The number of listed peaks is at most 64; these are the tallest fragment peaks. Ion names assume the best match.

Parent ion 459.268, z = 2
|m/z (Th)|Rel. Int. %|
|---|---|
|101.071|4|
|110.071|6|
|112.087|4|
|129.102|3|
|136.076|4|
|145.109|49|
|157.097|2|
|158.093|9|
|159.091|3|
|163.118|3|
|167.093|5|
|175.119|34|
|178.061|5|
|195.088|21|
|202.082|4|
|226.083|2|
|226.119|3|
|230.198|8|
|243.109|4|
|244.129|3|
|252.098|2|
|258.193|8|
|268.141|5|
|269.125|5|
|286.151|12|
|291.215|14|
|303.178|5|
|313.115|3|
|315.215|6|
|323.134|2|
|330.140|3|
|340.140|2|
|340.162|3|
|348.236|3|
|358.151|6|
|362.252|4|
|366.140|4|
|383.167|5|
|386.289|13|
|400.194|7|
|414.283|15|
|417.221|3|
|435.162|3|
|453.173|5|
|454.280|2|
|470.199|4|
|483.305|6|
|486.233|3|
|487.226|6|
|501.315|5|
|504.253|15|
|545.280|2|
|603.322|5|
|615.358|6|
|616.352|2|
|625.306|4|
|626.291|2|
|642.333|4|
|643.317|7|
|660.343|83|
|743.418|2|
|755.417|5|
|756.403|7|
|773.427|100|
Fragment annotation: 175.119 y1+ +R | 303.178 y3+ +AG | 417.221 y4+ +N | 504.253 y5+ +S | 603.322 y6+ +V | 660.343 y7+ +G | 258.193 b1+ +[iTRAQ4plex]-I | 315.215 b2+ +G | 414.283 b3+ +V | 501.315 b4+ +S | 615.358 b5+ +N | 743.418 b7+ +AG | 158.093 y1-NH3+ | 286.151 y3-NH3+ | 400.194 y4-NH3+ | 487.226 y5-NH3+ | 642.333 y7-H2O+ | 643.317 y7-NH3+ | 483.305 b4-H2O+ | 230.198 a1+ | 386.289 a3+ | 129.102 GV-CO internal | 157.097 GV internal | 202.082 SN internal | 226.119 GVS-H2O internal | 243.109 NAG internal | 244.129 GVS internal | 330.140 SNAG internal | 112.087 immonium R-NH3 | 145.109 tag ion
Possible identities: {"[iTRAQ4plex]-IGVSNAGR": 0.55, "[iTRAQ4plex]-IVGSNAGR": 0.20, "other": 0.25}
The peaks leave doubt about the order of one residue pair.
Precursor neutral mass: 916.521 Da

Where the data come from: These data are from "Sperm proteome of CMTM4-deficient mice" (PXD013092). Derived from Mus musculus. Proteolytic enzyme: trypsin. What were the spectra measured on? Q Exactive.